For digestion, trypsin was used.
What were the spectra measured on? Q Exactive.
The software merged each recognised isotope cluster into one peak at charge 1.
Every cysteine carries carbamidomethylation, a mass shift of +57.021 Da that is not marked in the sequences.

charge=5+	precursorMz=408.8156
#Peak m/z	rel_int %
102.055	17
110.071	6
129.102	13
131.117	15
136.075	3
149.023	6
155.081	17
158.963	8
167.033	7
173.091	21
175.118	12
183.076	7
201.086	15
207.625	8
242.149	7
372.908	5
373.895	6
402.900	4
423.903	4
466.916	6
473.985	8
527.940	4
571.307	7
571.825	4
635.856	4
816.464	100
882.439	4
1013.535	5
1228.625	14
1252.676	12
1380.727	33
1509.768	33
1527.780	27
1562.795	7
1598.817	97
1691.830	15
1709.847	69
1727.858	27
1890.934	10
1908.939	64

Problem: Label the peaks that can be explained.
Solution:
ion	m/z
y1 +R	175.118
y8	1013.535
y10+++ +QK	423.903
y11+++ +E	466.916
y12 +E	1527.780
y13 +A	1598.817
y14 +E	1727.858
b2 +LQ	242.149
y3-NH3++	207.625
y10-NH3	1252.676
y11-H2O	1380.727
y12-H2O	1509.768
y14-H2O	1709.847
y16-H2O	1908.939
internal AE-CO	173.091
internal AE-H2O	183.076
internal AE	201.086
imm. E	102.055

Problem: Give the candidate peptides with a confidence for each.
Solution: LQAEAEEQKRPAEEQKR (prob. 0.99)

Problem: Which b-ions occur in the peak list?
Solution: b2.